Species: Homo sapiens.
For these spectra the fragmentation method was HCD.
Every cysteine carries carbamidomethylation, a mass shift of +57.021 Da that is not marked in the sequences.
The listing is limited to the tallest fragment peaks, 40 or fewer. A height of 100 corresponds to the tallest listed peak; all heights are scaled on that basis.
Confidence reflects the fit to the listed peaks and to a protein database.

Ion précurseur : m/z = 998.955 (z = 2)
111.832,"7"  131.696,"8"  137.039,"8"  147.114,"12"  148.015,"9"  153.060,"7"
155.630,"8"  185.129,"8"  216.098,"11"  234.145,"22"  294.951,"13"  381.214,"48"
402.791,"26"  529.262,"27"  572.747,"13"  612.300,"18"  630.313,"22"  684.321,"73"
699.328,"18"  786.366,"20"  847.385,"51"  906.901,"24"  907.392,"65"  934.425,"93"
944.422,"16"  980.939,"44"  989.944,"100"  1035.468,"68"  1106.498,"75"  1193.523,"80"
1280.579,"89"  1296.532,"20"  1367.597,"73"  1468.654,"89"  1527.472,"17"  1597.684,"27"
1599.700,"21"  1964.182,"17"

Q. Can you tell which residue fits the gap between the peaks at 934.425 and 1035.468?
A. Gap: 101.043 | Match: threonine (T) | Residue mass: 101.048

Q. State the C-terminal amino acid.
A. Lysine, i.e. K.

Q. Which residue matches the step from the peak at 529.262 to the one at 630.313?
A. The gap equals 101.051 and corresponds to threonine (T), which has a residue mass of 101.048.

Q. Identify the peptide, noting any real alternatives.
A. LASQETSSSATSYSSEFSK (0.99)

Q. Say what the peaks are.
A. 147.11 is y1, 185.13 is b2, 216.10 is SQ internal, 234.15 is y2, 381.21 is y3, 529.26 is b5, 612.30 is b6-18, 630.31 is b6, 684.32 is y6, 699.33 is b7-18, 786.37 is b8-18, 847.39 is y7, 906.90 is y17^2+, 934.43 is y8, 944.42 is b10-18, 989.94 is p-18^2+, 1035.47 is y9, 1106.50 is y10, 1193.52 is y11, 1280.58 is y12, 1367.60 is y13, 1468.65 is y14, 1597.68 is y15

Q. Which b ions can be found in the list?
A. b2, b5 and b6.

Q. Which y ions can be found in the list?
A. y1, y2, y3, y6, y7, y8, y9, y10, y11, y12, y13, y14, y15 and y17.